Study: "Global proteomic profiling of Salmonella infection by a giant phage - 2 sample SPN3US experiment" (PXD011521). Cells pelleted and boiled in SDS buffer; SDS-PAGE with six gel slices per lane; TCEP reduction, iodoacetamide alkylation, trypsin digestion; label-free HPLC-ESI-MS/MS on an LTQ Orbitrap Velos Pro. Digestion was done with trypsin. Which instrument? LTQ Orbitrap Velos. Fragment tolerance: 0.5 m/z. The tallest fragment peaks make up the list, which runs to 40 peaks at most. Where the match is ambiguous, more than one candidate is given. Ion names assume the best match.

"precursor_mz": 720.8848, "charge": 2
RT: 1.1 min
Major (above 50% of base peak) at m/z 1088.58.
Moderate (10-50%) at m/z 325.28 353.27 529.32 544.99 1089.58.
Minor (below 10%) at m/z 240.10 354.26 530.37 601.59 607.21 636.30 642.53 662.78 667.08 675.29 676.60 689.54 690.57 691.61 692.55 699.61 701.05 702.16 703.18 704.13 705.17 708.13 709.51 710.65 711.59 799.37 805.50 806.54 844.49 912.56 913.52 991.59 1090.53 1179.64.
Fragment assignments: 529.32 [y5]; 642.53 [y6]; 805.50 [y7]; 1088.58 [y10]; 544.99 [y10(2+)]; 601.59 [y11(2+)]; 240.10 [b3]; 353.27 [b4]; 636.30 [b7]; 799.37 [b8]; 912.56 [b9]; 1179.64 [b12]; 325.28 [a4]; 354.26 [b4+i]; 530.37 [y5+i]; 806.54 [y7+i]; 913.52 [b9+i]; 1089.58 [y10+i]
Best candidate: [Delta:H(2)C(2)]-GGVIPGEYIPAVDK - 85% / other - 15%
Modifications: an acetaldehyde adduct on the N-terminus | Mass error: -7.6 ppm | Bond coverage: 6 of 13